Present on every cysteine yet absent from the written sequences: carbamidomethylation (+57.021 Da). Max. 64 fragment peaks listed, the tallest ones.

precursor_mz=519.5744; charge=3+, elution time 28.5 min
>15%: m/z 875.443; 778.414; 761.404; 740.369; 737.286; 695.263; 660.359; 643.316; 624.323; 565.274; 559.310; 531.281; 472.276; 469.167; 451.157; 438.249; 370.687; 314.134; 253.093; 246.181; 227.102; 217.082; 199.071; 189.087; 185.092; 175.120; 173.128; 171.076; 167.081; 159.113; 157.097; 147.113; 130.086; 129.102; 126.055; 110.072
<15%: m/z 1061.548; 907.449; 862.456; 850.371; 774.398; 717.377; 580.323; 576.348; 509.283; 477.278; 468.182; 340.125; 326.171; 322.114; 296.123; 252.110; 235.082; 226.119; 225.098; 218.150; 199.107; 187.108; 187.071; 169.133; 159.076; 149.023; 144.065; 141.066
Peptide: N(+0.98)HSEPETTTSPEVK (0.98)
Formula: C64H101N17O28; Theoretical neutral mass: 1555.7002 Da; Matched intensity: 46%; Bonds covered: 10 of 13; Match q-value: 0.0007; Precursor neutral mass: 1555.701 Da
Assignments: Imm-H (110.072) | y1-H2O+ (129.102) | b2+ (253.093) | b4+ (469.167) | y4+ (472.276) | y2+ (246.181) | y1+ (147.113) | b4-H2O+ (451.157) | y6+ (660.359) | y1-NH3+ (130.086) | y5+ (559.310) | SEP internal (314.134) | y7+ (761.404) | b6+ (695.263) | PEV internal (326.171) | b3-H2O+ (322.114) | a2+ (225.098) | b3+ (340.125) | SEP-H2O internal (296.123) | b2-H2O+ (235.082) | y8+ (862.456)

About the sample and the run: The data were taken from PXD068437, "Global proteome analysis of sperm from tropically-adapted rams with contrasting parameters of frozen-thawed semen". Sample: Ovis aries. Experimental condition: strain: hair sheep. Proteins were proteolysed with trypsin. MS/MS acquired on Q Exactive Plus.